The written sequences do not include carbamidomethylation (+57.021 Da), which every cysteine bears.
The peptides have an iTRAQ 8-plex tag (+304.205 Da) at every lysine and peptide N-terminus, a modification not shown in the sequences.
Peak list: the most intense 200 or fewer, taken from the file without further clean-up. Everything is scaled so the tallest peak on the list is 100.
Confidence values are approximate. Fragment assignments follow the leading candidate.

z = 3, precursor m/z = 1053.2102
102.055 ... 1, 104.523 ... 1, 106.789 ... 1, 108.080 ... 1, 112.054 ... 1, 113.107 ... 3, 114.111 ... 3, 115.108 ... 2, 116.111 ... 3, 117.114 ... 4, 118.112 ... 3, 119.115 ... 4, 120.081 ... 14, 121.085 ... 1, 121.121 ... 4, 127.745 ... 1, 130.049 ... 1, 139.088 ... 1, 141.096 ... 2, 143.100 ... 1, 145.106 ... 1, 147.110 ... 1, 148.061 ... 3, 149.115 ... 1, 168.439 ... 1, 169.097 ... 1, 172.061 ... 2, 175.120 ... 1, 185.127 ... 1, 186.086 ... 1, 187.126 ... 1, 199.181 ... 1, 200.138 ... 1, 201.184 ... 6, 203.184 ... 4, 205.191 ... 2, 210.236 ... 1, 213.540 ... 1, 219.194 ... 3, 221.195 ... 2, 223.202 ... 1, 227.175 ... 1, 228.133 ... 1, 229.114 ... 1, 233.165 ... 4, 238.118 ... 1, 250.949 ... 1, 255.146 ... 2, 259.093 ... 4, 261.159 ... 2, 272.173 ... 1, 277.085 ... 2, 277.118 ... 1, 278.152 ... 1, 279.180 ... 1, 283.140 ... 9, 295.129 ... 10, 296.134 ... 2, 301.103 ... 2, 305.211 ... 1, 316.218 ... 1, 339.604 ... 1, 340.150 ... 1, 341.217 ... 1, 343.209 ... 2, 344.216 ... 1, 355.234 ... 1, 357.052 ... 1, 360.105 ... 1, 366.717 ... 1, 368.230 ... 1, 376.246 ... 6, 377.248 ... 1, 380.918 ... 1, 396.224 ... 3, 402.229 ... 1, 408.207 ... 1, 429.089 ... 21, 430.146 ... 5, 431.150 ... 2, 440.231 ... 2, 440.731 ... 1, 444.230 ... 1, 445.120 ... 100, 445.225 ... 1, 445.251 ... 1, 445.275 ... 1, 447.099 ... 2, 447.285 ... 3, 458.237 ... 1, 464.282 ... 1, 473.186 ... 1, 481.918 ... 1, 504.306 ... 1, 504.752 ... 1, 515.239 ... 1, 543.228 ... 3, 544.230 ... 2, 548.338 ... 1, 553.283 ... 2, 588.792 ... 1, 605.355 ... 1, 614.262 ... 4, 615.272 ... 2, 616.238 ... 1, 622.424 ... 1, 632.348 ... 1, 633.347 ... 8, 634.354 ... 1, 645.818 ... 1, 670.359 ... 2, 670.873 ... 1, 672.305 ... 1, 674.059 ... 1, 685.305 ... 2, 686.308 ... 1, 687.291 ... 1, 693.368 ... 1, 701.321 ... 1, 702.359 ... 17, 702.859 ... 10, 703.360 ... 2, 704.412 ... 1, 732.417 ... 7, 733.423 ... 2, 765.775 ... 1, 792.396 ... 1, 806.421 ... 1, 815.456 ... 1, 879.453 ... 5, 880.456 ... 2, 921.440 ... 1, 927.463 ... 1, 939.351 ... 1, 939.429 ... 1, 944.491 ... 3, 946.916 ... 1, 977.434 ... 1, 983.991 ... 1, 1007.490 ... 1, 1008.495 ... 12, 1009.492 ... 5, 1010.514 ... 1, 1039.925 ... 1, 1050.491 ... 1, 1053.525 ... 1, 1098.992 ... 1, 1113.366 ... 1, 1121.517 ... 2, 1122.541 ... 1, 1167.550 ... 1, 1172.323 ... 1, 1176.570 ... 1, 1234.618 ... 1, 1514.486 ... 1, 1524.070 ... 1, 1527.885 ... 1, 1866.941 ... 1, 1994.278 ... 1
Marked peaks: 148.06: y1 +E | 295.13: y2 +F | 408.21: y3 +L | 376.25: b1 +A | 447.29: b2 +A | 504.31: b3 +G | 633.35: b4 +E | 732.42: b5 +V | 879.45: b6 +M(ox) | 1008.50: b7 +E | 1176.57: b9 +PA | 130.05: y1-18 | 277.12: y2-18 | 815.46: b6-64 | 944.49: b7-64 | 605.36: a4 | 704.41: a5 | 102.06: imm. E | 305.21: tag ion | 113.11: tag reporter | 114.11: tag reporter | 115.11: tag reporter | 116.11: tag reporter | 117.11: tag reporter | 118.11: tag reporter | 119.12: tag reporter | 121.12: tag reporter | 296.13: y2 iso1 | 377.25: b1 iso1 | 634.35: b4 iso1 | 733.42: b5 iso1 | 880.46: b6 iso1 | 1009.49: b7 iso1
First choice: AAGEVM(ox)EPANLLAEEKDEDLLFE
How sure: strong
Monoisotopic mass: 3156.5998 Da
Explained intensity: 26%
Bond coverage: 11 of 22
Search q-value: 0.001
From protein: V-type proton ATPase subunit D (Atp6v1d, A0A8I6A161)
Residues whose order the peaks leave open: P8-A9, N10-L20

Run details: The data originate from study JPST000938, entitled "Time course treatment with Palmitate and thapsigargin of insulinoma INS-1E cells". The sample originates from Rattus rattus. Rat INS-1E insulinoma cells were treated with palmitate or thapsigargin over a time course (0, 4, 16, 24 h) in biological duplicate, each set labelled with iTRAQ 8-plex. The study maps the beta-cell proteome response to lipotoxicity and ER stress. The proteins underwent trypsin digestion. Tandem mass spectra were obtained on LTQ Orbitrap Velos by means of HCD fragmentation.